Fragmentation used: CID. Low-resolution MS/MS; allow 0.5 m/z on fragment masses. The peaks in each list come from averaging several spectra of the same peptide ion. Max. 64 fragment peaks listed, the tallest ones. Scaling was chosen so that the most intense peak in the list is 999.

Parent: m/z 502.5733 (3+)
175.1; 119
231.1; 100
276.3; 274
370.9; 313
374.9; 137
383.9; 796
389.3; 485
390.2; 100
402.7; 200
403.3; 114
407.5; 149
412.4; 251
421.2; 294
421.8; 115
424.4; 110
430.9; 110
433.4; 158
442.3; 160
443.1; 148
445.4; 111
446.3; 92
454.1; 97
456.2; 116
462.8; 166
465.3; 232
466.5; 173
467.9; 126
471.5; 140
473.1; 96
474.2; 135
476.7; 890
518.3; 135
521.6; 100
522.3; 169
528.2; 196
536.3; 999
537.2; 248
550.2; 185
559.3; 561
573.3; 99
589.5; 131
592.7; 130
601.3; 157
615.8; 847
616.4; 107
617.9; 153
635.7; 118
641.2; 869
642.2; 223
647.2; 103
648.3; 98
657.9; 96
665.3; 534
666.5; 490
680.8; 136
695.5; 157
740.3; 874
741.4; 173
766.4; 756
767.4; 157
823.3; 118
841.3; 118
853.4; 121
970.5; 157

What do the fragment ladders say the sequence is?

At charge 3+, a precursor m/z of 502.5733 gives a neutral mass of 1504.698 Da.

y series read C-terminus first; origin at water plus a proton (19.018):
y1 175.1: +156.1 = R
y2 276.3: +101.2 = T
y3 389.3: +113.0 = L/I
y4 536.3: +147.0 = F
y5 665.3: +129.0 = E
y6 766.4: +101.1 = T
From the end of the y ladder to the whole peptide (MH+): 739.3 = a gap, not read here

b ions: N-terminus first, starting mass one proton (1.007):
b? 528.2: +527.2 = a gap, not read here
b? 641.2: +113.0 = L/I
b? 740.3: +99.1 = V
b? 841.3: +101.0 = T

Partial sequence: <527.2>LVTEFLTR. L = Leu or Ile.

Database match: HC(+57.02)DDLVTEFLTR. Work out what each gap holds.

- HC(+57.02)DD: calculated 527.143, observed 527.2
Calculated mass 1504.698 Da; observed 1504.698 Da.

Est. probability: 0.99
Annotated peaks: 536.3 = y4, 476.7 = b8-H2O++, 740.3 = b6, 641.2 = b5, 615.8 = b10++, 383.9 = y6++, 766.4 = y6, 559.3 = b9++, 665.3 = y5, 389.3 = y3, 370.9 = b6++, 421.2 = b7++, 276.3 = y2, 537.2 = y4 13C, 642.2 = b5 13C, 528.2 = b4, 741.4 = b6 13C, 433.4 = y7++, 767.4 = y6 13C, 518.3 = y4-H2O, 175.1 = y1, 841.3 = b7, 823.3 = b7-H2O, 390.2 = y3 13C